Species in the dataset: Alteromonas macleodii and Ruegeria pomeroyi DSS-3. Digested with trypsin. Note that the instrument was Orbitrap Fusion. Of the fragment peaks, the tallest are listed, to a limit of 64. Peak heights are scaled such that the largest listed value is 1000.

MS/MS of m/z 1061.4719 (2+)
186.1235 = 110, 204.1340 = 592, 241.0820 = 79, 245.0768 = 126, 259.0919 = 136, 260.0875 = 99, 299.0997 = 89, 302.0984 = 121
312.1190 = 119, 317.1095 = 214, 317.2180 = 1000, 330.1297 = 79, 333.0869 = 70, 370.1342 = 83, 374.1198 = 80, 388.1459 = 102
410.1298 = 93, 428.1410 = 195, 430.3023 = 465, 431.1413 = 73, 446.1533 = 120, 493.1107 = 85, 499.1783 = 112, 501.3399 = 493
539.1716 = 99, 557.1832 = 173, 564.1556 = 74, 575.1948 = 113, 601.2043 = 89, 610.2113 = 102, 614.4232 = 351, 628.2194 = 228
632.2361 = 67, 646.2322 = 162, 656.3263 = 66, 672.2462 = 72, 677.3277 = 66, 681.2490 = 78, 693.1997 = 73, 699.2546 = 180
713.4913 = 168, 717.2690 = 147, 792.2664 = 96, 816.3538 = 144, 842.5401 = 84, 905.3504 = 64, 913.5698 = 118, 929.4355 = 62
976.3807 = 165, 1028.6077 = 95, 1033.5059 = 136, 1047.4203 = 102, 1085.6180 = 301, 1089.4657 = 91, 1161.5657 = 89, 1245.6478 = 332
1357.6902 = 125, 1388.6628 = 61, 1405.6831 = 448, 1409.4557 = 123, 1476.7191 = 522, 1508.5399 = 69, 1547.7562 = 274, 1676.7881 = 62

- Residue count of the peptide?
  The peptide has 21 residues.

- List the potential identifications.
  GSGDEEAAC(cam)C(cam)GDAEVLAILGK (almost certain)

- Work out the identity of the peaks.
  186.1235: y2-H2O, 204.1340: y2, 241.0820: int EE-H2O, 245.0768: int DE, 259.0919: int EE, 260.0875: int SGD, 299.0997: b4-H2O, 302.0984: int GDE, 312.1190: int EEA-H2O, 317.1095: b4, 317.2180: y3, 330.1297: int EEA, 333.0869: int C(cam)GD, 374.1198: int DEE, 428.1410: b5-H2O, 430.3023: y4, 431.1413: int GDEE, 446.1533: b5, 501.3399: y5, 557.1832: b6-H2O, 575.1948: b6, 614.4232: y6, 628.2194: b7-H2O, 646.2322: b7, 699.2546: b8-H2O, 713.4913: y7, 717.2690: b8, 842.5401: y8, 913.5698: y9, 1028.6077: y10, 1085.6180: y11, 1245.6478: y12, 1388.6628: y13-NH3, 1405.6831: y13, 1409.4557: b14, 1476.7191: y14, 1508.5399: b15, 1547.7562: y15, 1676.7881: y16

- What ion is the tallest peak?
  m/z 317.2180 is y3: the last 3 residues (LGK), charge 1+.

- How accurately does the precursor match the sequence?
  The m/z calculates to 1061.4750, so the error is -2.9 ppm.